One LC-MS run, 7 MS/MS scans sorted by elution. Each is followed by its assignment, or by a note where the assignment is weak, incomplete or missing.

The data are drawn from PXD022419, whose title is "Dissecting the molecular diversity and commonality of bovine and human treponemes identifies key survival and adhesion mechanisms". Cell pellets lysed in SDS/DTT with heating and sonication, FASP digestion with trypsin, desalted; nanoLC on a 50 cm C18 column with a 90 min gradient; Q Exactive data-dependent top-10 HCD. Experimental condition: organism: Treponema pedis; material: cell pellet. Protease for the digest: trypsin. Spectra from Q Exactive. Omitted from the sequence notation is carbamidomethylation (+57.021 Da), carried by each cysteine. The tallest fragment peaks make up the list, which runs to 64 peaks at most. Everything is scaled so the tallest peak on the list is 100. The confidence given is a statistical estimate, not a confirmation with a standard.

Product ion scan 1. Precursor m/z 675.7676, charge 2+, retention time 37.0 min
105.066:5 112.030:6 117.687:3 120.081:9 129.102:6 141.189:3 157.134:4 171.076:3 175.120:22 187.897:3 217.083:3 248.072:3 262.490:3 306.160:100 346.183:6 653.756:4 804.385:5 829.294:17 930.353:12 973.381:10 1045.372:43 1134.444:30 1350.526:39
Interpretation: none found

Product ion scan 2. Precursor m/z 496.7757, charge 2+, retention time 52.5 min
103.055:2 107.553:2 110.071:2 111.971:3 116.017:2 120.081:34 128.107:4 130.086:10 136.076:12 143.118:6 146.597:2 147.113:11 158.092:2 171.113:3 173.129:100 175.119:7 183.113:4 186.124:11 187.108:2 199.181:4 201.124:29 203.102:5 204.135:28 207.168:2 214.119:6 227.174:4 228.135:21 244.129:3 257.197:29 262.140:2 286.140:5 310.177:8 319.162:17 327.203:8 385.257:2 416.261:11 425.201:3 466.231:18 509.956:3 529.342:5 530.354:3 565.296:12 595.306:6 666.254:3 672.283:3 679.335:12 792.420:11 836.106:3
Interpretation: SLLNVFDGK, probability 99%
Intensity explained: 68%
Interpreted peaks: Imm-F 120.081 | y1-NH3 130.086 | y1 147.113 | a2 173.129 | b2-H2O 183.113 | y2-H2O 186.124 | y2-NH3 187.108 | int LL-CO 199.181 | b2 201.124 | y2 204.135 | int NV 214.119 | int LL 227.174 | int LN 228.135 | y3 319.162 | int LNV 327.203 | y4 466.231 | y5 565.296 | y7 792.420

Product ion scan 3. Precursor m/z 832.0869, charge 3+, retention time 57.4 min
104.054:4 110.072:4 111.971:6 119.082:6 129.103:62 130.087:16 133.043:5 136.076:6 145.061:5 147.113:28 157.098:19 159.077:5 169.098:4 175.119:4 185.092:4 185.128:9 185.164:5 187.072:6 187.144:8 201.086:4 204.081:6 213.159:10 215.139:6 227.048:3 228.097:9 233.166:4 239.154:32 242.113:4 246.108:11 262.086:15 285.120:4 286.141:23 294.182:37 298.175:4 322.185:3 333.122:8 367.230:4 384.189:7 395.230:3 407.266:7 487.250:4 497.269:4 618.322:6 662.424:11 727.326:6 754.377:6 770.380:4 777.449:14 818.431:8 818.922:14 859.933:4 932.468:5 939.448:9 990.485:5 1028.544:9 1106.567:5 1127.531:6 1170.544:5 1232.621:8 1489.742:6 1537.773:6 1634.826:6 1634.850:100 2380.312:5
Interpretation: GVSGTITCAASGSLGFGGHN(+0.98)GVVIFK, probability 90%
Intensity explained: 40%
Interpreted peaks: Imm-H 110.072 | a2 129.103 | y1-NH3 130.087 | Imm-C(cam) 133.043 | y1 147.113 | b2 157.098 | int SGT-H2O 228.097 | int SGT 246.108 | y2 294.182 | int TCA 333.122 | b5-H2O 384.189 | y3 407.266 | b6-H2O 497.269 | y6 662.424 | y7 777.449 | y18^2+ 859.933 | y20^2+ 990.485 | y10 1028.544 | y12 1232.621

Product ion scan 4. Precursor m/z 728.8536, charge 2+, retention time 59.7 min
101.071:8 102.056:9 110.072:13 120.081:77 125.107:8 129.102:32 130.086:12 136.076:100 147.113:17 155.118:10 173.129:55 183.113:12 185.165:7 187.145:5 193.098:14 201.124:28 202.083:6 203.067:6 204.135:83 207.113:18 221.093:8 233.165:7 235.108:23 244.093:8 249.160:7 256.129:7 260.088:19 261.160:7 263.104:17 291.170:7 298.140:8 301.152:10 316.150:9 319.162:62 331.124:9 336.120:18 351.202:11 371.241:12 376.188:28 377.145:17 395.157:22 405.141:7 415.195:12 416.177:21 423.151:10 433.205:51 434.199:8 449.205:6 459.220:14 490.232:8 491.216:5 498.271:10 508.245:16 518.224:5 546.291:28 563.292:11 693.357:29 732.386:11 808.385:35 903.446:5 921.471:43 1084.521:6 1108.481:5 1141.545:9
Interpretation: LSDGYLDFLNN(+0.98)GK, probability 99%
Intensity explained: 76%
Interpreted peaks: Imm-F 120.081 | y1-H2O 129.102 | y1-NH3 130.086 | Imm-Y 136.076 | y1 147.113 | a2 173.129 | b2-H2O 183.113 | int GY-CO 193.098 | b2 201.124 | int SD 203.067 | y2 204.135 | int GY 221.093 | int FL-CO 233.165 | int DF-CO 235.108 | int SDG 260.088 | int FL 261.160 | int DF 263.104 | b3-H2O 298.140 | y3-H2O 301.152 | b3 316.150 | y3 319.162 | int DGY 336.120 | int LDF 376.188 | y4-H2O 415.195 | y4-NH3 416.177 | int SDGY 423.151 | y4 433.205 | int DGYL 449.205 | int DFLN 490.232 | b5-H2O 518.224 | y5 546.291 | y6 693.357 | y7 808.385 | y8 921.471 | y10 1141.545

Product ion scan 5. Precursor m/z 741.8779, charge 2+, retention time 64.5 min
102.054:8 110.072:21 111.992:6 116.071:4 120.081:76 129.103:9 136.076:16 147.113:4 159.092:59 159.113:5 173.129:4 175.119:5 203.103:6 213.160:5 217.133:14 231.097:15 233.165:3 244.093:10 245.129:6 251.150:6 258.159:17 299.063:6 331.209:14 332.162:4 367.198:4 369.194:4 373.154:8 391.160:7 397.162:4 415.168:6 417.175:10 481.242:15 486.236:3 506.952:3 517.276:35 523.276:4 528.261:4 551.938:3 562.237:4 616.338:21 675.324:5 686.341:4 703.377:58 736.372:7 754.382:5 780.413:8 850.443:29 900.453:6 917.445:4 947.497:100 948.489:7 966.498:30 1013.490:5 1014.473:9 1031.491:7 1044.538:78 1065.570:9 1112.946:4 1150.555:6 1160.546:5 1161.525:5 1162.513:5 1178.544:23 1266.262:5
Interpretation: TEWVWSLVNGYK isolated at M+1, probability 90%
Intensity explained: 23%
Interpreted peaks: Imm-E 102.054 | y1-H2O 129.103 | Imm-Y 136.076 | y1 147.113 | Imm-W 159.092 | a2 203.103 | b2 231.097 | y3 367.198 | b3 417.175 | y4 481.242 | y7 780.413 | y8-H2O 948.489 | y8 966.498 | y9 1065.570

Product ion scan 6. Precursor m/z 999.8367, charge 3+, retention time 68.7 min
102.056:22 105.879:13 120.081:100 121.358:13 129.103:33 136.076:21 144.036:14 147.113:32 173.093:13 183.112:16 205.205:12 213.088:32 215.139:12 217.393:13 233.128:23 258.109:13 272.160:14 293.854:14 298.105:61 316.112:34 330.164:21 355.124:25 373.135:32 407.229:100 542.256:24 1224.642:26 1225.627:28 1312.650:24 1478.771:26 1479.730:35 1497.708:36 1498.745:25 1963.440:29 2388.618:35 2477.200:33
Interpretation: EADLTGILNGVDTSIWSPSN(+0.98)DKYIPYK, probability 35%; EADLTGILNGVDTSIWSPSNDKYIPYK isolated at M+1, probability 25%
Interpreted peaks (first sequence): a1 102.056 | y1-H2O 129.103 | Imm-Y 136.076 | y1 147.113 | a2 173.093 | int LTG 272.160 | b3-H2O 298.105 | b3 316.112 | int DLT 330.164 | y3 407.229 | y10 1225.627 | y11 1312.650 | y12 1498.745

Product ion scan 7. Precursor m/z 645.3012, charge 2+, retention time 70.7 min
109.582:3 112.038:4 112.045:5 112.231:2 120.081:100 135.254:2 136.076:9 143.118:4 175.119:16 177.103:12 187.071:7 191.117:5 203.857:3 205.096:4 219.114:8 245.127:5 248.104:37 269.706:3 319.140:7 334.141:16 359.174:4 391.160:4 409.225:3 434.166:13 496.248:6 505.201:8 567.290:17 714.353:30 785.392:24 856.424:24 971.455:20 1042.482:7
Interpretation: (+43.01)-GFADAAFASFSR, probability 85%
Intensity explained: 86%
Interpreted peaks: Imm-F 120.081 | y1 175.119 | int AD 187.071 | int FA-CO 191.117 | int FA 219.114 | y2-NH3 245.127 | b2 248.104 | b3 319.140 | int FAD 334.141 | y3 409.225 | b4 434.166 | y4 496.248 | b5 505.201 | y5 567.290 | y6 714.353 | y7 785.392 | y8 856.424 | y9 971.455 | y10 1042.482